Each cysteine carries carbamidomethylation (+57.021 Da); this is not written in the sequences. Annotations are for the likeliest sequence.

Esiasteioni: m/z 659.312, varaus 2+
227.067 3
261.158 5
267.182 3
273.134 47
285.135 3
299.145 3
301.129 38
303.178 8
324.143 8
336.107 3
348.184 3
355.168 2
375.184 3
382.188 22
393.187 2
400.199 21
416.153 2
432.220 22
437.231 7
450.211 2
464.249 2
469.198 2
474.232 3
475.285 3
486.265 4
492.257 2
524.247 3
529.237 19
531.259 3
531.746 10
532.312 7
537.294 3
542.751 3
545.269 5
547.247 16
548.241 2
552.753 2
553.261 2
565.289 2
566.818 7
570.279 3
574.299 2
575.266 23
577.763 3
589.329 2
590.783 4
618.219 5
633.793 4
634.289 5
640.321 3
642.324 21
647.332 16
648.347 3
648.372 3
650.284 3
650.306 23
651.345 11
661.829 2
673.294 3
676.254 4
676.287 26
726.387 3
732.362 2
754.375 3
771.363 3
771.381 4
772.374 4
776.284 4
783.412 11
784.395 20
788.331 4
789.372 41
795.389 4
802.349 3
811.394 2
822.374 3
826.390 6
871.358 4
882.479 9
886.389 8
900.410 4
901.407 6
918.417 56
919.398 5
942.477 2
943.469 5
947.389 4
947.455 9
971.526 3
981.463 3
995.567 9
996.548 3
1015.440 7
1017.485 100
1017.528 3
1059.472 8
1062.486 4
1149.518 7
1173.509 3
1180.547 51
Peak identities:
303.178 → y2
432.220 → y3
547.247 → y4
676.287 → y5
789.372 → y6
918.417 → y7
1017.485 → y8
1180.547 → y9
590.783 → y9 2+
301.129 → b2
400.199 → b3
529.237 → b4
642.324 → b5
771.363 → b6
886.389 → b7
1015.440 → b8
900.410 → y7-H2O
382.188 → b3-H2O
273.134 → a2
650.306 → p-H2O 2+
Plausible peptides: {"HYVELEDEQR": 0.99}
Modified residues: none; Formula: C56H84N16O21; Explained intensity: 59%; Backbone bonds with an ion: 8 of 9; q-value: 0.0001; Order taken from the database: Q9-R10
Probably mixed in: WHLVGHLQSNK [z=2] - y2 261.158, b2 324.143, b3 437.231, y5 589.329, y6 726.387, y7 783.412, y8 882.479, b8 971.526, y9 995.567

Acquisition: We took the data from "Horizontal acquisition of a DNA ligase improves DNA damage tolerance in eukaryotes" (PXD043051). The sample material stems from Adineta vaga. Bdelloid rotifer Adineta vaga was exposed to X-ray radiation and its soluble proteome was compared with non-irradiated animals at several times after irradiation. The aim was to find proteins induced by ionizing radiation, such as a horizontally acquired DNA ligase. The digestion used trypsin. Run on timsTOF Pro.